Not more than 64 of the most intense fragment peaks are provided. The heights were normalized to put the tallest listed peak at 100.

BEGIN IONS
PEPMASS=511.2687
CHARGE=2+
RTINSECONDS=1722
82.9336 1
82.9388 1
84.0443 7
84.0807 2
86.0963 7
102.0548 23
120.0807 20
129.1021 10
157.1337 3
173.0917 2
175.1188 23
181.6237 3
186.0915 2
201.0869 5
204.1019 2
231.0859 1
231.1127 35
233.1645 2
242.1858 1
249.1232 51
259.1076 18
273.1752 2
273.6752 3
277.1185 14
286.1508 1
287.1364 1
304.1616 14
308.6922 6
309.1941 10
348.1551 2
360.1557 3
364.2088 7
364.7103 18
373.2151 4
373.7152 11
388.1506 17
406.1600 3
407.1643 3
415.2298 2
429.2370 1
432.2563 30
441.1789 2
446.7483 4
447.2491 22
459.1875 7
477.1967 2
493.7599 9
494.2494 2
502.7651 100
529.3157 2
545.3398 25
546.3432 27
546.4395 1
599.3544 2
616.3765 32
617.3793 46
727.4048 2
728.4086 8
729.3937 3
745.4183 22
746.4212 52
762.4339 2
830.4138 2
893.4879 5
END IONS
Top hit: EFEALKER (secure)
Modifications: none; Monoisotopic mass: 1020.5240 Da; Mass error: -1.1 ppm; Share of listed intensity explained: 48%; Bond coverage: 7 of 7
Peak annotations: 249.1232: a2; 616.3765: y5; 432.2563: y3; 545.3398: y4; 102.0548: a1; 175.1188: y1; 745.4183: y6; 120.0807: imm. F; 259.1076: b2-18; 388.1506: b3-18; 304.1616: y2; 277.1185: b2; 84.0443: imm. E-18; 364.2088: y6-18(2+); 459.1875: b4-18; 86.0963: imm. L/I; 308.6922: y5(2+); 201.0869: internal EA; 373.2151: y6(2+); 446.7483: y7(2+); 406.1600: b3; 727.4048: y6-18; 415.2298: y3-17; 599.3544: y5-17; 348.1551: internal FEA; 477.1967: b4; 84.0807: imm. K-17; 273.1752: y4(2+); 173.0917: internal EA-28; 242.1858: internal LK; 287.1364: y2-17; 286.1508: y2-18

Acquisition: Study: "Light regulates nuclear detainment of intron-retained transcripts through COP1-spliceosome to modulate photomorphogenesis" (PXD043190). The sample was taken from Arabidopsis thaliana. Recorded for this sample: genotype: DCS3 overexpression (HA tag); treatment: immunoprecipitation bait DCS3 (HA tag). The protein sample was treated with trypsin for digestion. For these measurements the instrument was Orbitrap Fusion and fragmentation was done by HCD.